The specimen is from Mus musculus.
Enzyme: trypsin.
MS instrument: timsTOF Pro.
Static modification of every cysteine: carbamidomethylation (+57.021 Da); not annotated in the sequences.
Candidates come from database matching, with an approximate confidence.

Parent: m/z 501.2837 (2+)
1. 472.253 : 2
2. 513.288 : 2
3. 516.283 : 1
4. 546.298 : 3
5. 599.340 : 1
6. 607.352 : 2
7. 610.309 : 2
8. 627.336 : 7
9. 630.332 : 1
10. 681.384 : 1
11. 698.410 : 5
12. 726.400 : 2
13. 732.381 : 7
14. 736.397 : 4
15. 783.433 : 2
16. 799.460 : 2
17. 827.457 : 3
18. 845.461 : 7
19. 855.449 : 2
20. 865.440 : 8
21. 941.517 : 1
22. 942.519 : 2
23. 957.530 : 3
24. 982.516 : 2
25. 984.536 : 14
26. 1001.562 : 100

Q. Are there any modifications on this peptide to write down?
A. Negative.

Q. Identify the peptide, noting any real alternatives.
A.
* RIWGNVTR [very strong, 99%]

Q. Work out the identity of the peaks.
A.
546.30,y5
732.38,y6
845.46,y7
513.29,b4
627.34,b5
726.40,b6
827.46,b7
472.25,y4-17
610.31,b5-17
599.34,a5
698.41,a6
799.46,a7
1001.56,precursor

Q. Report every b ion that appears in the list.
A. b4, b5, b6 and b7.

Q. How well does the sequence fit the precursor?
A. The m/z should be 501.2856 in theory, so the error is -3.8 ppm.

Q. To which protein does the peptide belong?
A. Valine--tRNA ligase (Vars1, Q9Z1Q9), residues 182 to 189.

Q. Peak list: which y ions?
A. y5, y6 and y7.